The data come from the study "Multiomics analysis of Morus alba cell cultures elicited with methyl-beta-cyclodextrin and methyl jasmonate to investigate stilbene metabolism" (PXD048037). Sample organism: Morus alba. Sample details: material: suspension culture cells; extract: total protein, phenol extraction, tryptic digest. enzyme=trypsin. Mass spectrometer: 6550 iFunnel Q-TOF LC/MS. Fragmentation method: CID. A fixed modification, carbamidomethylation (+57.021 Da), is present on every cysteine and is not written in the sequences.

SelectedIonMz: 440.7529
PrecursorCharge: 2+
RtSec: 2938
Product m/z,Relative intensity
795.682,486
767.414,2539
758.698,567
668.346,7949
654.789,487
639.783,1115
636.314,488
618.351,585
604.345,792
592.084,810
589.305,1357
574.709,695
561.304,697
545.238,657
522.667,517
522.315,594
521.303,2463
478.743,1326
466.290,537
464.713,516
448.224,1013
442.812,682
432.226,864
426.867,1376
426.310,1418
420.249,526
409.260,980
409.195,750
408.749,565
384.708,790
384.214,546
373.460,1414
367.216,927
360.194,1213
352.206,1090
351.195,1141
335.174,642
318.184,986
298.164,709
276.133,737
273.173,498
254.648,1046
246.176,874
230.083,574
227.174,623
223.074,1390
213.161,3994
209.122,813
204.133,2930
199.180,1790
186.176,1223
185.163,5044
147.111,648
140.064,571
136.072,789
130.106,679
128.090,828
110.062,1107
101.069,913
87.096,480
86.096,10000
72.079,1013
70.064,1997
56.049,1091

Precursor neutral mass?
The value is 879.491 Da, the product of (m/z − 1.00728) and 2.

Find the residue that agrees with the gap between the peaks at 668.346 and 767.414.
Gap: 99.068 | Match: valine (V) | Residue mass: 99.068

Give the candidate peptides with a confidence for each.
* IVM[Oxidation]GLFGK - 95%

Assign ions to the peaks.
{"86.096": "immonium L/I", "668.346": "y6", "185.163": "a2", "213.161": "b2", "204.133": "y2", "767.414": "y7", "521.303": "y5", "360.194": "b3", "72.079": "immonium V", "318.184": "internal GLF", "604.345": "y6-CH4SO", "147.111": "y1", "384.214": "y7(2+)"}

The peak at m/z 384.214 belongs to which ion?
The ion observed at m/z 384.214 is y7(2+). It represents the last 7 residues (VMGLFGK), charge 2+.

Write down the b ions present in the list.
b2 and b3.

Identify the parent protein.
Peptidyl-prolyl cis-trans isomerase (L484_022005, W9RP45, Morus notabilis), residues 51 to 58 (not unique: other genes encoding it, 1).

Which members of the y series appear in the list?
y1, y2, y5, y6 and y7.